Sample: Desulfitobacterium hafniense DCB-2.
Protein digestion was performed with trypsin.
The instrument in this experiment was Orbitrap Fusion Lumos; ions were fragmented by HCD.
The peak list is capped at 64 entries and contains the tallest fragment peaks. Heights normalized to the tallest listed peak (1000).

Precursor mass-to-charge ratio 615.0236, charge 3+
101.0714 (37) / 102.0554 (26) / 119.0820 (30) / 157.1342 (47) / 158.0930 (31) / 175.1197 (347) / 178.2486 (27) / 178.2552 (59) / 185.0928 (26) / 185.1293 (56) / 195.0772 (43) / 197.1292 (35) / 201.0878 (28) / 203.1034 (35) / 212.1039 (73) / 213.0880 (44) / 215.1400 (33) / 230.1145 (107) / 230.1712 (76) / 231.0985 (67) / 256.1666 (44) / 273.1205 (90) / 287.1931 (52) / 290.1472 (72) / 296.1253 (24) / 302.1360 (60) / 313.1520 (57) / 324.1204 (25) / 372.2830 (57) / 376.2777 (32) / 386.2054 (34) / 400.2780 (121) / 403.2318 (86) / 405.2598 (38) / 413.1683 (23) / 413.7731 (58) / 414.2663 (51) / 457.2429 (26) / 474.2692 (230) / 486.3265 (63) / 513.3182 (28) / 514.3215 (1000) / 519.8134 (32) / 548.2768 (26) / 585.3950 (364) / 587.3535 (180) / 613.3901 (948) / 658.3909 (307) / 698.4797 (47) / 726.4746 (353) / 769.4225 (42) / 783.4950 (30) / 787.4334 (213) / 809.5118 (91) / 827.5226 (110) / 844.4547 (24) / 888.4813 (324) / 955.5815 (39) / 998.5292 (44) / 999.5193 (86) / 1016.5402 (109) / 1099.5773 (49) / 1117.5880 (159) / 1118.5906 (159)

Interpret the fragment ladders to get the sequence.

In neutral form, the 3+ precursor at m/z 615.0236 has a mass of 1842.049 Da.

Starting from water plus a proton (19.018), the y series reads from the C-terminus:
y1 175.1197: +156.1019 = R
y2 290.1472: +115.0275 = D
y3 403.2318: +113.0846 = L/I
y4 474.2692: +71.0374 = A
y5 587.3535: +113.0843 = L/I
y6 658.3909: +71.0374 = A
y7 787.4334: +129.0425 = E
y8 888.4813: +101.0479 = T
y9 1016.5402: +128.0589 = Q
y10 1117.5880: +101.0478 = T
Remainder from the last y ion to MH+: 725.47 = a gap (residues unknown)

Stepping through the b ions from the N-terminus, beginning from a proton (1.007):
b1 287.1931: +286.1858 = G with the terminal +229.16
b2 400.2780: +113.0849 = L/I
b3 514.3215: +114.0435 = N
b4 613.3901: +99.0686 = V
b5 726.4746: +113.0845 = L/I
b6 827.5226: +101.0480 = T
b7 955.5815: +128.0589 = Q

matched_peptide = [TMT6plex]-GINVLTQTEALAIDR; calculated_mass = 1842.041 Da. Telling L from I takes more than these masses.

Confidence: confident, 99%
Annotation:
y1: 175.12
y2: 290.15
y3: 403.23
y4: 474.27
y5: 587.35
y6: 658.39
y7: 787.43
y8: 888.48
y9: 1016.54
y10: 1117.59
b1: 287.19
b2: 400.28
b3: 514.32
b4: 613.39
b5: 726.47
b6: 827.52
b7: 955.58
y1-NH3: 158.09
y2-NH3: 273.12
y3-NH3: 386.21
y4-NH3: 457.24
y7-H2O: 769.42
y9-H2O: 998.53
y9-NH3: 999.52
y10-H2O: 1099.58
b6-H2O: 809.51
a2: 372.28
a3: 486.33
a4: 585.40
a5: 698.48
int(AL-CO): 157.13
int(AL): 185.13
int(LT-H2O): 197.13
int(EA): 201.09
int(TE-CO): 203.10
int(TQ-H2O): 212.10
int(TE-H2O): 213.09
int(LT): 215.14
int(TQ): 230.11
int(TE): 231.10
int(ALA): 256.17
int(TEA): 302.14
Imm-Q: 101.07
Imm-E: 102.06
tag ion: 230.17
y10 isotope: 1118.59